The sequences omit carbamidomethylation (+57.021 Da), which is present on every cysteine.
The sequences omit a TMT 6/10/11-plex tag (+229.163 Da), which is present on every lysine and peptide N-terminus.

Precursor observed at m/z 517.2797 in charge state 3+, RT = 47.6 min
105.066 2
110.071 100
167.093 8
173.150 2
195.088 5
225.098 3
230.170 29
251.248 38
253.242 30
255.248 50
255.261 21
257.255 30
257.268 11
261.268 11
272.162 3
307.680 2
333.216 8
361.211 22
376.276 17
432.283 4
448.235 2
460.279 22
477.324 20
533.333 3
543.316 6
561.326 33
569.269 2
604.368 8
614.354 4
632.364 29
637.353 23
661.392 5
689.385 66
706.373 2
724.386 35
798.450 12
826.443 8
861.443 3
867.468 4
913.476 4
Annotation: 110.071 immonium H, 167.093 internal-GH-CO, 195.088 internal-GH, 225.098 internal-HS, 230.170 tag ion, 272.162 internal-VTA, 333.216 a1, 361.211 b1, 376.276 y1, 432.283 a2, 448.235 b7-H2O++, 460.279 b2, 477.324 y2, 533.333 a3, 543.316 b3-H2O, 561.326 b3, 604.368 a4, 614.354 b4-H2O, 632.364 b4, 637.353 y3, 661.392 a5, 689.385 b5, 706.373 y4-H2O, 724.386 y4, 798.450 a6, 826.443 b6, 861.443 y5, 913.476 b7
Best candidate: MVTAGHSCTK 99%
Modifications: only the fixed ones
Formula: C59[13C]8H114N16[15N]2O19S2
Theoretical neutral mass: 1548.8158 Da
Precursor mass error: +0.9 ppm
Intensity explained: 70%
Cleavage: one end was not made by the enzyme

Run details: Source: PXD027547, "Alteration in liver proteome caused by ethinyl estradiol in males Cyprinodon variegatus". The specimen is from Cyprinodon variegatus. Sample details: run type: fraction series; material: liver; sex: male; TMT mix: 5 ethinyl estradiol 100 ng/L pools and 5 solvent control (DMSO) pools; time: 7 days exposure. Digestion enzyme: trypsin. Instrument: LTQ Orbitrap Elite.